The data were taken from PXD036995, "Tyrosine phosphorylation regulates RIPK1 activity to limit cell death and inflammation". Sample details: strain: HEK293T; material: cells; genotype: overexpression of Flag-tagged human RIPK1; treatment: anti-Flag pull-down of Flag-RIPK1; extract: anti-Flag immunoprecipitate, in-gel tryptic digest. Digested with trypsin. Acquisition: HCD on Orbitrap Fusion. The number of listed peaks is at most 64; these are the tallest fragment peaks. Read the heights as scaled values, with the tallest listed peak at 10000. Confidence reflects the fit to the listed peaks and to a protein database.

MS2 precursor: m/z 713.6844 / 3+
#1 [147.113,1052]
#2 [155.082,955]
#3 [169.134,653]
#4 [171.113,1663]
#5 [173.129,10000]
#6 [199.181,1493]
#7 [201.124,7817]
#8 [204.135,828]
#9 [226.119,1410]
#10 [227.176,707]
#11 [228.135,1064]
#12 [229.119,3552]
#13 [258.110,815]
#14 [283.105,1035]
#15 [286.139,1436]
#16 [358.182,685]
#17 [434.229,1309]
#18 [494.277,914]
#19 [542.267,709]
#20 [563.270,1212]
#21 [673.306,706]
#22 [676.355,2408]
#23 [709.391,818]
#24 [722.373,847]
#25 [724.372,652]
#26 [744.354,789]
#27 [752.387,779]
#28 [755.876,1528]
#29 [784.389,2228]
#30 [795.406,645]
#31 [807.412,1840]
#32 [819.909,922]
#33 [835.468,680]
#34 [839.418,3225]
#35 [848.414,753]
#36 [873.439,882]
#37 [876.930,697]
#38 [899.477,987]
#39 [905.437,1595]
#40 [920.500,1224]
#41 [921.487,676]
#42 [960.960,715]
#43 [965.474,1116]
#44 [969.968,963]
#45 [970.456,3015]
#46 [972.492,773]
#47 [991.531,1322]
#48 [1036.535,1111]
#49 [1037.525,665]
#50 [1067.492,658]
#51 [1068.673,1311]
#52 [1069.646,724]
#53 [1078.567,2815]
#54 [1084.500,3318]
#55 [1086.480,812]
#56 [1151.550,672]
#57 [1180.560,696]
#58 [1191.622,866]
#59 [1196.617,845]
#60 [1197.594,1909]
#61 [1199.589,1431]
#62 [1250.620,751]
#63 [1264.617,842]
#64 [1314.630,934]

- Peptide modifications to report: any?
  Yes (oxidation on M17).

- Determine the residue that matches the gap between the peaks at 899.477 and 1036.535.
  Peak-to-peak difference 137.058; matches histidine (H), residue mass 137.059.

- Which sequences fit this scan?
  SLEGGGAGPVDYHLLMM(ox)FTK
Chance of being right: 95%
Other candidates: SLEGGGAGPVDYHLLM(ox)MFTK [5%]
These differ only in where the modification sits.

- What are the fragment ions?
  y1 = 147.113 | y4 = 542.267 | y5 = 673.306 | y7 = 899.477 | y8 = 1036.535 | y9 = 1199.589 | y10 = 1314.630 | y12²⁺ = 755.876 | y13²⁺ = 784.389 | y14²⁺ = 819.909 | y15²⁺ = 848.414 | y16²⁺ = 876.930 | y17²⁺ = 905.437 | y18²⁺ = 969.968 | b2 = 201.124 | y13-CH4SO²⁺ = 752.387 | y15-H2O²⁺ = 839.418 | y17-CH4SO²⁺ = 873.439 | y18-H2O²⁺ = 960.960 | b10-H2O = 807.412 | a2 = 173.129 | internal GP = 155.082 | internal LL-CO = 199.181 | internal AGP = 226.119 | internal LL = 227.176

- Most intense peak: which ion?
  mz=173.129; ion=a2; description=the first 2 residues (SL), charge 1+, minus CO

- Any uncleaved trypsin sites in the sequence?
  The peptide contains none.

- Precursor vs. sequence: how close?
  The calculated value is m/z 713.6798, and the resulting error is +6.4 ppm.